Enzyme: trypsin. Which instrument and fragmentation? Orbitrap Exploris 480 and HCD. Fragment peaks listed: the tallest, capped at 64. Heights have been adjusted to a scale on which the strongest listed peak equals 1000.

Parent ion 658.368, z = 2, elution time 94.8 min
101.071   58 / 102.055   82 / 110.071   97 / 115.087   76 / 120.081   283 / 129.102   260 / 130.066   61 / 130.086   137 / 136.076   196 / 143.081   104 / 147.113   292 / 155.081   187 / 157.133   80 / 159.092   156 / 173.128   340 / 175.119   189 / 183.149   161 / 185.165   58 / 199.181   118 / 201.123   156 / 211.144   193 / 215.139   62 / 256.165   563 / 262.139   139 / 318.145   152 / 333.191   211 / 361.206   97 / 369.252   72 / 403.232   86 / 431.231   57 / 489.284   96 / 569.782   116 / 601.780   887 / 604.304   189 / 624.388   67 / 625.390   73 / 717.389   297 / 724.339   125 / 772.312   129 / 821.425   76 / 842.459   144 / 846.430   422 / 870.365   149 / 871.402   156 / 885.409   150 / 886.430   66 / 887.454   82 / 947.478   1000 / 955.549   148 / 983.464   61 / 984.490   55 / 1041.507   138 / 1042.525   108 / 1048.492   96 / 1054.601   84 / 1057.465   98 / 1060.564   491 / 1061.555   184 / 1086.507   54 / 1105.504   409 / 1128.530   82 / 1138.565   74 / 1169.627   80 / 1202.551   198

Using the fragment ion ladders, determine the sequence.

The 2+ precursor at m/z 658.368 corresponds to a neutral mass of 1314.721 Da.

For the y series, read from the C-terminus and start from water plus a proton (19.018):
y1 175.119: +156.101 = R
y 604.304: +429.185 = a stretch that the mass alone does not identify
y 717.389: +113.085 = L/I
y 846.430: +129.041 = E
y 947.478: +101.048 = T
y 1060.564: +113.086 = L/I
From the last y ion to the intact peptide (MH+): 255.16 = tentatively R + V, order unknown

Series: b; read from: N-terminus; start: a proton (1.007):
b2 143.081: +142.074 = a mass that would fit A + A
b3 256.165: +113.084 = L/I
b4 369.252: +113.087 = L/I

Result: <142.074>LLTEL<429.185>R, incomplete where a mass is shown. L stands for leucine or isoleucine, which have the same mass.

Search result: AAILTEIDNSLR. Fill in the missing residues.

The gap of 142.074 is AA, calculated 142.074.
The gap of 429.185 is DNSL, calculated 429.186.
Calculated mass 1314.714 Da; observed 1314.721 Da.

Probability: 99%
Labelled peaks:
102.06: imm E
115.09: a2
143.08: b2
175.12: y1
256.17: b3
369.25: b4
604.30: y5
717.39: y6
846.43: y7
947.48: y8
1060.56: y9